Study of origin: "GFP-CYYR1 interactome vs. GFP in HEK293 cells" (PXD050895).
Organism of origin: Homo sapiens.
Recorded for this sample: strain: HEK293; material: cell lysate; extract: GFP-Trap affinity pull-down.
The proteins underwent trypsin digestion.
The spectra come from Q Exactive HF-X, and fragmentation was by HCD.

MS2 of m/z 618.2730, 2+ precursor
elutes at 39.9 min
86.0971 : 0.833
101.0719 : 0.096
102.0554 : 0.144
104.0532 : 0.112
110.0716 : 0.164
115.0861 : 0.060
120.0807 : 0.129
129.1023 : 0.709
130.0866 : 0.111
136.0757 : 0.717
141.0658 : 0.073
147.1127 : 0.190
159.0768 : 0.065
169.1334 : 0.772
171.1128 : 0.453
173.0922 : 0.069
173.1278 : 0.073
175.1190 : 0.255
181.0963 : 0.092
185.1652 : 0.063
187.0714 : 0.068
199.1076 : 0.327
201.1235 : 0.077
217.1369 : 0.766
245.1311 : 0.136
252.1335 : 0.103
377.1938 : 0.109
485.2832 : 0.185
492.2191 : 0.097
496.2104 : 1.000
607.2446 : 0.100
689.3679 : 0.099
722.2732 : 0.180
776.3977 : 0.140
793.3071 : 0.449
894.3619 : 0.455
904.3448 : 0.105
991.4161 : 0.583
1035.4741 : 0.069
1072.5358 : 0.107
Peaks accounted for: 175.1190: y1 | 377.1938: y3 | 492.2191: y4 | 607.2446: y5 | 722.2732: y6 | 793.3071: y7 | 894.3619: y8 | 991.4161: y9 | 496.2104: y9(2+) | 245.1311: b2 | 217.1369: a2 | 159.0768: internal-AD-CO | 171.1128: internal-PT-CO | 173.0922: internal-TA | 181.0963: internal-PT-H2O | 187.0714: internal-AD | 199.1076: internal-PT | 86.0971: imm. L/I | 104.0532: imm. M
Proposed sequence: LMPTADDDMAR (secure, 99%)
Monoisotopic mass: 1234.5322 Da
Backbone bonds with an ion: 8 of 10
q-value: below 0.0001
Taxon: Homo sapiens